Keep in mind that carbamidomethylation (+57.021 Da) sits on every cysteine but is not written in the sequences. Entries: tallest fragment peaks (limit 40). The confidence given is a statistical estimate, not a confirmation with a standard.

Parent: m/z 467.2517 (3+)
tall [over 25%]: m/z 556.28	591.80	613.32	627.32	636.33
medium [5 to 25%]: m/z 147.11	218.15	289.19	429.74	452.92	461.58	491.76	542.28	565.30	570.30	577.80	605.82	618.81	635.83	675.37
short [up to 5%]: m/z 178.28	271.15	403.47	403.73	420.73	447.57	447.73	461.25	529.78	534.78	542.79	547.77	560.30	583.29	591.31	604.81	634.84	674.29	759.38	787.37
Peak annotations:
y1	147.11
y2	218.15
y3	289.19
y6	560.30
y9^2+	429.74
y11^2+	529.78
y12^2+	565.30
b2	271.15
b8^2+	420.73
b10^2+	491.76
b11^2+	556.28
b12^2+	591.80
b13^2+	627.32
y13-NH3^2+	634.84
b9-NH3^2+	447.73
b11-NH3^2+	547.77
b12-NH3^2+	583.29
b13-NH3^2+	618.81
precursor-H2O^3+	461.25
precursor-NH3^3+	461.58
Candidate: (carb)-ARAAEAARAAEAAK
Reliability: more likely than not, 75%
Neutral mass: 1398.733 Da

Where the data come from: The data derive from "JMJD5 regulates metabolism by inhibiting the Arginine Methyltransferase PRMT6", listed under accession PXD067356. The study's record names Homo sapiens and Mus musculus. The digestion used trypsin. Acquisition details: instrument Orbitrap Fusion Lumos, fragmentation HCD.